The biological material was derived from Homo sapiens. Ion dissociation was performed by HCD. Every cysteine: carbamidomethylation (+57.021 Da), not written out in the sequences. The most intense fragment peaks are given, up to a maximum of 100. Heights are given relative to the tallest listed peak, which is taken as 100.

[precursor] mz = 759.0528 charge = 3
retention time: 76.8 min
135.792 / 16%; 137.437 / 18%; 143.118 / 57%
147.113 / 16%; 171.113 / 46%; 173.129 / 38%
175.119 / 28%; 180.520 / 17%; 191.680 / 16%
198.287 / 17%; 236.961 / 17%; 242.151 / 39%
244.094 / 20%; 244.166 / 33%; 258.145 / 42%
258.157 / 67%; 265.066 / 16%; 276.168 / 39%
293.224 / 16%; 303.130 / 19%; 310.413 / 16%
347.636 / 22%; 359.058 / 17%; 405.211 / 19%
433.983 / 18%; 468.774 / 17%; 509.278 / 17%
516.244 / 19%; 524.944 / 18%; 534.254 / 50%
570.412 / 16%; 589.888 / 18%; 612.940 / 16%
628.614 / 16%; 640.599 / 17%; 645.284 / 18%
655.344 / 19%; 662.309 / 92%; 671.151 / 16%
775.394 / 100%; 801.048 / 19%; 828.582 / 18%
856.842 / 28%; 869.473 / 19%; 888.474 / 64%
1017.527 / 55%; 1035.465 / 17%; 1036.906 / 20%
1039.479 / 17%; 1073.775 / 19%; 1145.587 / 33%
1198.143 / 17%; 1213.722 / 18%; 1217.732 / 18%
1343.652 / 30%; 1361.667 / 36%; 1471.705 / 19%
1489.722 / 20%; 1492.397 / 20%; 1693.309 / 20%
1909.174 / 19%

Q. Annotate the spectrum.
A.
143.118 → a2
171.113 → b2
175.119 → y1
242.151 → internal QL
244.094 → internal QD
258.145 → b3
258.157 → y2-H2O
276.168 → y2
303.130 → internal SSQ
405.211 → y3
516.244 → y4-H2O
534.254 → y4
645.284 → y5-NH3
655.344 → b7-H2O
662.309 → y5
775.394 → y6
888.474 → y7
1017.527 → y8
1145.587 → y9
1343.652 → y11-H2O
1361.667 → y11
1471.705 → y12-H2O
1489.722 → y12

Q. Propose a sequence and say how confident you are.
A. VASLSSQLQDTQELLQEETR
Certainty: very high